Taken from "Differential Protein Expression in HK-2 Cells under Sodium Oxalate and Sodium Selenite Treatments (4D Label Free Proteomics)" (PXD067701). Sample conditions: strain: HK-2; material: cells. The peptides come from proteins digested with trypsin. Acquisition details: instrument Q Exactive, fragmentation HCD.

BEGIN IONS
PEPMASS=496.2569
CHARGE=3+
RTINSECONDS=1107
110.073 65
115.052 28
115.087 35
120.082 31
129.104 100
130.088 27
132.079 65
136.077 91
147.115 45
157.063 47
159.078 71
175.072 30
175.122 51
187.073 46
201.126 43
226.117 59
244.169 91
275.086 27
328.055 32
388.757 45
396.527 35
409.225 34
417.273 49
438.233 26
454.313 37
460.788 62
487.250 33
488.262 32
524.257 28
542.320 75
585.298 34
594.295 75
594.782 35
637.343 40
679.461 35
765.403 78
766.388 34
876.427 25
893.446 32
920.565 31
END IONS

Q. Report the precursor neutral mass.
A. The expression (m/z − 1.00728) × 3 evaluates to 1485.749 Da.

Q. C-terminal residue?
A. Lysine (K)

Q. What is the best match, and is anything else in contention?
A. NC(cam)EYSGPPKPLPK [99%]

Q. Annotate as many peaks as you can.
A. 129.104 is y1-H2O; 130.088 is y1-NH3; 136.077 is imm(Y); 147.115 is y1; 244.169 is y2; 275.086 is b2; 388.757 is y7 2+; 417.273 is y8 2+; 454.313 is y4; 460.788 is y9 2+; 542.320 is y10 2+; 679.461 is y6; 920.565 is y9

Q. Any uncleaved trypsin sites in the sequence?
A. It has none.

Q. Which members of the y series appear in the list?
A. y1, y2, y4, y6, y7, y8, y9 and y10.